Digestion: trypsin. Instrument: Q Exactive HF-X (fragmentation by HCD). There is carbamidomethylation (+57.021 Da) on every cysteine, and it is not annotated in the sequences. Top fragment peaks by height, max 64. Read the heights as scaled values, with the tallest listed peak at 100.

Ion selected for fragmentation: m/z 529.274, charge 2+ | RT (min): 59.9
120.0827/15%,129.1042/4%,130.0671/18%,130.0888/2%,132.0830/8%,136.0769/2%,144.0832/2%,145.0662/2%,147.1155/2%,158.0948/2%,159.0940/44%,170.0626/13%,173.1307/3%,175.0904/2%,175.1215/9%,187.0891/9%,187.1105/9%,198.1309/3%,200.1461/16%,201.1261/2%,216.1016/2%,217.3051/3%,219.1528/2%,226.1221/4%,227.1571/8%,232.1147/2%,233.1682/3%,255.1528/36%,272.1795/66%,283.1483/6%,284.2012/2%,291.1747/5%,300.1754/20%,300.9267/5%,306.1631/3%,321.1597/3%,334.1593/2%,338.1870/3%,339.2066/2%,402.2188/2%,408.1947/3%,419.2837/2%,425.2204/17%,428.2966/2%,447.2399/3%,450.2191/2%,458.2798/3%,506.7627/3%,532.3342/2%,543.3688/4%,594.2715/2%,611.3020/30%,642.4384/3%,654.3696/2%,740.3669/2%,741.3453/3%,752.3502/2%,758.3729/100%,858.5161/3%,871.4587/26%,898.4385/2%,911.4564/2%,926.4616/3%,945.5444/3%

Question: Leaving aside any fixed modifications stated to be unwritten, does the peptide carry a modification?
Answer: Nope.

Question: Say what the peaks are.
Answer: 120.0827: F immonium, 136.0769: Y immonium, 158.0948: y1-NH3, 159.0940: W immonium, 175.1215: y1, 272.1795: a2, 300.1754: b2, 306.1631: internal FW-CO, 321.1597: y2-NH3, 334.1593: internal FW, 338.1870: y2, 408.1947: y3-NH3, 425.2204: y3, 594.2715: y4-NH3, 611.3020: y4, 740.3669: y5-H2O, 741.3453: y5-NH3, 758.3729: y5, 871.4587: y6

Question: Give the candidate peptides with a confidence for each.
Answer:
- WLFWSYR	near certain

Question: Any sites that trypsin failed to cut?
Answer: There are none.